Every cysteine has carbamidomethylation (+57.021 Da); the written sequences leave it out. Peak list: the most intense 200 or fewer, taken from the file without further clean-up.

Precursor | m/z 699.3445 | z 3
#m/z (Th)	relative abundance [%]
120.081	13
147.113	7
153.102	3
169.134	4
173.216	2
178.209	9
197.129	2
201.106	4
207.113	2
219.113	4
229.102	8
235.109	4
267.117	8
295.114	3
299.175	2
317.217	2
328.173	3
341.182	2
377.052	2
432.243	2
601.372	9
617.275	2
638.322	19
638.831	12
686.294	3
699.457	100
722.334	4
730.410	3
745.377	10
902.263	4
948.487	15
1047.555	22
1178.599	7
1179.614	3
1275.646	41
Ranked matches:
1. YMSSGPVVPMVW(diox)EGLNAVK (0.90)
Error: -0.1 ppm
Bond coverage: 10 of 18
Neutral mass: 2095.012 Da
Order not fixed by the main ion series: Y1-M2, S3-V7, G14-N16, A17-V18
Ions assigned: 1275.646 (y11); 1047.555 (y9); 638.322 (y11++); 948.487 (y8); 601.372 (y6); 267.117 (a2); 229.102 (int(PM)); 1178.599 (y10); 147.113 (y1); 201.106 (int(PM-CO)); 722.334 (b7); 169.134 (int(PV-CO)); 730.410 (y7); 328.173 (int(VPM)); 295.114 (b2); 197.129 (int(PV)); 317.217 (y3); 341.182 (int(SGPV)); 299.175 (int(LNA))

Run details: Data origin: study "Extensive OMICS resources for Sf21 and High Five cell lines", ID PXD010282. The study's record names Spodoptera frugiperda and Trichoplusia ni. Sample conditions: strain: High Five; material: cells; extract: tryptic peptides, high pH reversed-phase prefractionated; method: MaxQuant Andromeda peak list, HCD FTMS. Cleavage enzyme: trypsin. Note that fragments of known charge are reported as if singly charged.